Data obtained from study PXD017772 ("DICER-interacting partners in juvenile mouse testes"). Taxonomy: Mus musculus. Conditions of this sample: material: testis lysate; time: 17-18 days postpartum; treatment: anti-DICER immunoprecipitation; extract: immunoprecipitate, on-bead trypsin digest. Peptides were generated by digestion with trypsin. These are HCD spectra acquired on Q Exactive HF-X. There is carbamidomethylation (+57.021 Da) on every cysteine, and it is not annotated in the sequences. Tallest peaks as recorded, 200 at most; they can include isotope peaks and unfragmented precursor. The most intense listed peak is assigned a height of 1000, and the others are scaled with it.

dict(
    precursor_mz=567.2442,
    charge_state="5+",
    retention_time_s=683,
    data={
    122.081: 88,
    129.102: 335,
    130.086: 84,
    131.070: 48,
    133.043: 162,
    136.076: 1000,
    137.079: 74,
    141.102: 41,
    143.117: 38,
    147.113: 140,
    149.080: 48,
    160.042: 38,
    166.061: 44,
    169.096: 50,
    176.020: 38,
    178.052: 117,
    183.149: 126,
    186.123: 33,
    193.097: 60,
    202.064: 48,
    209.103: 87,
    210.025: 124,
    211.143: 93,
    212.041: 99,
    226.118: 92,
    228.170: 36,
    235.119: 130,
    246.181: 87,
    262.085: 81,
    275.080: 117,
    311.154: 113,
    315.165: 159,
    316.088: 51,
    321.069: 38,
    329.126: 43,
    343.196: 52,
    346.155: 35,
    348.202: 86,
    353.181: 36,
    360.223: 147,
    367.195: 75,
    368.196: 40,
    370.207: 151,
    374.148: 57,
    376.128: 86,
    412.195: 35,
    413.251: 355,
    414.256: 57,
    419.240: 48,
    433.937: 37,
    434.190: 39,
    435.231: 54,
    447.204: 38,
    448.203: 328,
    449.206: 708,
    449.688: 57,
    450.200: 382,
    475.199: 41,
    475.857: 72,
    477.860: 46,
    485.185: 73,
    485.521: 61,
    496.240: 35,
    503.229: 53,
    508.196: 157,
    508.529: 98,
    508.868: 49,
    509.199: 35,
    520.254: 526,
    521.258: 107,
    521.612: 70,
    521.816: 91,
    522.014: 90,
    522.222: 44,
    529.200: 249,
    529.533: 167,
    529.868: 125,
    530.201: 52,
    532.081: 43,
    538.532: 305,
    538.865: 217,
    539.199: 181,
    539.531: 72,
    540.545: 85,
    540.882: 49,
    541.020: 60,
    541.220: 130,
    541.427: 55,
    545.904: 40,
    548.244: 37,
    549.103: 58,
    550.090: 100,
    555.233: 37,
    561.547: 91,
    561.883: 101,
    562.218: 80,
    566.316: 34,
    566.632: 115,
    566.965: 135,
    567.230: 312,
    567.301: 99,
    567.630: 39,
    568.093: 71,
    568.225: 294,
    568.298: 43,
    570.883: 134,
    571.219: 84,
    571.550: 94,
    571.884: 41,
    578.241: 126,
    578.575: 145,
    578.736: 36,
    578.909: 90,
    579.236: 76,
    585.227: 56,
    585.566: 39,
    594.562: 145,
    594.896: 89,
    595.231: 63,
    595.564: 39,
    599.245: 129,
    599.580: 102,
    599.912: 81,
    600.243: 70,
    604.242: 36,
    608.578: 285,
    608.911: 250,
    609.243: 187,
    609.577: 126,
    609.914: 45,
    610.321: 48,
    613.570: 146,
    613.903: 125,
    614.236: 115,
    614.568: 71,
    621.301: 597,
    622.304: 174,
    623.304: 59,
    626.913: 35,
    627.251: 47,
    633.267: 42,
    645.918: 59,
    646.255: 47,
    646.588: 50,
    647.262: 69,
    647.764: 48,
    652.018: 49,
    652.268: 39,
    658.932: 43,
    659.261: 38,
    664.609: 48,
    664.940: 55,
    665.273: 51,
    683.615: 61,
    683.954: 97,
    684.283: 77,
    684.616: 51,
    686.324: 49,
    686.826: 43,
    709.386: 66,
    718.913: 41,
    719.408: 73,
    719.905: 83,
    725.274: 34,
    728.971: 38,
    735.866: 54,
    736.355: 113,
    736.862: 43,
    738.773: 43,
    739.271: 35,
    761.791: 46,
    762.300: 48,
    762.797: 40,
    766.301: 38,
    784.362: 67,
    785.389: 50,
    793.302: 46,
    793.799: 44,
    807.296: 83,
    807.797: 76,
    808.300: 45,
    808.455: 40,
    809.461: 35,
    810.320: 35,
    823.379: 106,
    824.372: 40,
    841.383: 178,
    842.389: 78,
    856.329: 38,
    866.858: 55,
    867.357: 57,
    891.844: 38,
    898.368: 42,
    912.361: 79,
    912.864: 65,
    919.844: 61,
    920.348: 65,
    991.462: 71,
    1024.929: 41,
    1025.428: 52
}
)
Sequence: LPHAVCCEDRQHCCPAGYTCNVK - 99%
Mods: only the fixed ones
Molecular formula: C114H178N38O37S5
Theoretical neutral mass: 2831.1819 Da
Precursor mass error: +1.0 ppm
Share of listed intensity explained: 35%
Backbone bonds with an ion: 12 of 22
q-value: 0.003
Protein match: Progranulin (Grn, P28798)
Residues: 467-489
Taxon: Mus musculus
Specificity: one end was not made by the enzyme
Residues whose order the peaks leave open: L1-P2, V5-C13, P15-A16
Assignments: 147.113 = y1, 246.181 = y2, 360.223 = y3, 520.254 = y4, 621.301 = y5, 311.154 = y5 2+, 784.362 = y6, 841.383 = y7, 211.143 = b2, 348.202 = b3, 419.240 = b4, 555.233 = b13 3+, 912.361 = b14 2+, 608.578 = b14 3+, 664.609 = b16 3+, 683.615 = b17 3+, 129.102 = y1-H2O, 130.086 = y1-NH3, 228.170 = y2-H2O, 343.196 = y3-NH3, 503.229 = y4-NH3, 823.379 = y7-H2O, 412.195 = y7-H2O 2+, 448.203 = y8-NH3 2+, 991.462 = y9-H2O, 496.240 = y9-H2O 2+, 475.199 = b8-H2O 2+, 183.149 = a2, 226.118 = int PAG, 329.126 = int CPA, 374.148 = int CNV, 376.128 = int TCN, 133.043 = immonium C(cam), 136.076 = immonium Y, 137.079 = immonium Y isotope, 521.258 = y4 isotope, 608.911 = b14 3+ isotope, 609.243 = b14 3+ 2nd isotope, 609.577 = b14 3+ 3rd isotope, 622.304 = y5 isotope, 623.304 = y5 2nd isotope, 664.940 = b16 3+ isotope, 665.273 = b16 3+ 2nd isotope, 683.954 = b17 3+ isotope, 684.283 = b17 3+ 2nd isotope, 684.616 = b17 3+ 3rd isotope, 842.389 = y7 isotope, 912.864 = b14 2+ isotope